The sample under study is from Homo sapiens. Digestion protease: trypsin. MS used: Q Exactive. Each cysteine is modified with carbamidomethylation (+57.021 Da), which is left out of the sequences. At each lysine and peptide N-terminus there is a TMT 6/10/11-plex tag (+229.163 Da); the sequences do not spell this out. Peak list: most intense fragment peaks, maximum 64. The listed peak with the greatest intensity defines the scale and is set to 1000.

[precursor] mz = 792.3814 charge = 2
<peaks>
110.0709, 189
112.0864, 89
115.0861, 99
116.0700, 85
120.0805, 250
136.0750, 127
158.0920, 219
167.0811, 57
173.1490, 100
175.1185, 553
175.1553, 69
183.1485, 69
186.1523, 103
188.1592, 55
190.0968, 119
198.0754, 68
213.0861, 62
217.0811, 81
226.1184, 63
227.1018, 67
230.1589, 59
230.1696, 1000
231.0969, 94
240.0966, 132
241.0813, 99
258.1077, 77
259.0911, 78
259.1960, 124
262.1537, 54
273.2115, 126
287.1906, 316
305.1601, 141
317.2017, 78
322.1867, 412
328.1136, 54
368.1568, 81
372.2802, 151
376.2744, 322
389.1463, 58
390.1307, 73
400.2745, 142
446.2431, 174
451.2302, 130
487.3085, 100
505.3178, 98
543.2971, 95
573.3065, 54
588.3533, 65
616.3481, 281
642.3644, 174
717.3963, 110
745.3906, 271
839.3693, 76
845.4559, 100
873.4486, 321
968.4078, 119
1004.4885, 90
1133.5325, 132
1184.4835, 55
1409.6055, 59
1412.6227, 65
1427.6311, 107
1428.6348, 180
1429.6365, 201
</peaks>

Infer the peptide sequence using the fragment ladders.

The precursor's neutral mass is 1582.748 Da, given m/z 792.3814 and charge 2+.

Reading the y ions from the C-terminus, with water plus a proton (19.018) as the start:
y1 175.1185: +156.1007 = R
y2 322.1867: +147.0682 = F
y3 451.2302: +129.0435 = E
y 839.3693: +388.1391 = residues left unassigned
y 968.4078: +129.0385 = E
y 1184.4835: +216.0757 = possibly D + T, or E + S
Gap between the last y ion and the whole peptide (MH+): 399.27 = possibly A + V, or G + L/I, after taking off the terminal +229.16

b series, read from the N-terminus, starting from a proton (1.007):
b1 287.1906: +286.1833 = G with the terminal +229.16
b2 400.2745: +113.0839 = L/I
b3 487.3085: +87.0340 = S
b4 616.3481: +129.0396 = a gap consistent with E
b5 745.3906: +129.0425 = E
b6 873.4486: +128.0580 = Q
b7 1004.4885: +131.0399 = M
b8 1133.5325: +129.0440 = a gap consistent with E
Step from the last b ion to MH+ less water: 432.21 = residues left unassigned

Reading, N- to C-terminus: GLS[gap 129.0396]EQM[gap 129.0440]EFR (unresolved stretches are given as masses). I and L are not distinguished.

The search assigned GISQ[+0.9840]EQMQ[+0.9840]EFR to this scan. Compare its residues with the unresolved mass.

- Q[+0.9840]: calculated 129.043, observed 129.0396
- Q[+0.9840]: calculated 129.043, observed 129.0440
The whole peptide comes to 1582.750 Da, against 1582.748 measured.

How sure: near certain, 99%
Assignments: immonium R-NH3 112.09 | immonium F 120.08 | y(1)-NH3 158.09 | y(1) 175.12 | int(SQ[+0.9840]) 217.08 | tag ion 230.17 | int(Q[+0.9840]E-CO) 231.10 | int(EQ-H2O) 240.10 | int(Q[+0.9840]E-H2O) 241.08 | int(EQ) 258.11 | int(Q[+0.9840]E) 259.09 | a(1) 259.20 | b(1) 287.19 | y(2)-NH3 305.16 | y(2) 322.19 | a(2) 372.28 | int(EQM) 389.15 | int(MQ[+0.9840]E) 390.13 | b(2) 400.27 | y(3) 451.23 | b(3) 487.31 | a(4) 588.35 | b(4) 616.35 | a(5) 717.40 | b(5) 745.39 | y(6) 839.37 | a(6) 845.46 | b(6) 873.45 | y(7) 968.41 | b(7) 1004.49 | b(8) 1133.53 | y(9) 1184.48